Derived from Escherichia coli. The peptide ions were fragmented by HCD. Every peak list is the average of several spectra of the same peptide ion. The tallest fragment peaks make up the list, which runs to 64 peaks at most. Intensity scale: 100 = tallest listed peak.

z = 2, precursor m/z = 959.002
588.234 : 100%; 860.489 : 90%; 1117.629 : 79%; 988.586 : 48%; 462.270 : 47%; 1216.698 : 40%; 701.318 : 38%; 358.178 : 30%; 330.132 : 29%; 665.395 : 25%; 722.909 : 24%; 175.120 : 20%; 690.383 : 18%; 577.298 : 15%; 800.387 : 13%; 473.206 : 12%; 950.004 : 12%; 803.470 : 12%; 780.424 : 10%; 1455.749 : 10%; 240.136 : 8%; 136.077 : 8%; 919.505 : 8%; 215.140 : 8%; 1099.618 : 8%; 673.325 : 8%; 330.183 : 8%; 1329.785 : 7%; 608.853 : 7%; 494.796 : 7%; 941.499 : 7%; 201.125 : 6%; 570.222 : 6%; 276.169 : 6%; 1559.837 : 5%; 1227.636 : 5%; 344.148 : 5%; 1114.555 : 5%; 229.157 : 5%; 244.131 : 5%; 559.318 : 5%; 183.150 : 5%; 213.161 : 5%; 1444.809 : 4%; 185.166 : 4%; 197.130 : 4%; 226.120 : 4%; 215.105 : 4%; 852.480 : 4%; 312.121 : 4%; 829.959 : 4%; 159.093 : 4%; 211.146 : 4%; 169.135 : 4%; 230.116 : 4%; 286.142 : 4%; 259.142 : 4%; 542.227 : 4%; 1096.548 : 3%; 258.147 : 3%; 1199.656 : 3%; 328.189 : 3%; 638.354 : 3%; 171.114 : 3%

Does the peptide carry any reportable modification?
Yes, specifically cyclisation to pyroglutamate on Q1.

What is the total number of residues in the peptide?
The peptide has 17 residues.

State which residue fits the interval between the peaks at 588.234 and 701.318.
Measured gap 113.084 versus residue mass 113.084: a match to leucine or isoleucine (L/I).

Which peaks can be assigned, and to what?
171.114 [GL internal] | 175.120 [y1] | 185.166 [LV-CO internal] | 201.125 [VT internal] | 213.161 [LV internal] | 215.105 [VD internal] | 240.136 [EK-H2O internal] | 258.147 [EK internal] | 259.142 [y2-NH3] | 276.169 [y2] | 328.189 [DLV internal] | 330.132 [VDD internal] | 330.183 [a3] | 344.148 [DDL internal] | 358.178 [b3] | 462.270 [y4] | 473.206 [b4] | 494.796 [y9++] | 559.318 [y10++] | 570.222 [b5-H2O] | 577.298 [y5] | 588.234 [b5] | 608.853 [y11++] | 665.395 [y12++] | 673.325 [a6] | 690.383 [y6] | 701.318 [b6] | 722.909 [y13++] | 780.424 [y14++] | 800.387 [b7] | 803.470 [y7] | 829.959 [y15++] | 860.489 [y8] | 950.004 [precursor-H2O++] | 988.586 [y9] | 1096.548 [b10-H2O] | 1099.618 [y10-H2O] | 1114.555 [b10] | 1117.629 [y10] | 1199.656 [a11] | 1216.698 [y11] | 1227.636 [b11] | 1329.785 [y12] | 1444.809 [y13] | 1455.749 [b13] | 1559.837 [y14]

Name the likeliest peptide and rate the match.
Q(-17.03)FVDDLVEKGLLDSVTR (near certain, 99%)

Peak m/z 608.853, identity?
You are looking at y11++ at m/z 608.853, which corresponds to the last 11 residues (VEKGLLDSVTR), charge 2+.

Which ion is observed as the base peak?
The signal at m/z 588.234 corresponds to b5, namely the first 5 residues (QFVDD), charge 1+.

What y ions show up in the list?
y1, y2, y4, y5, y6, y7, y8, y9, y10, y11, y12, y13, y14 and y15.

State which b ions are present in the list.
b3, b4, b5, b6, b7, b10, b11 and b13.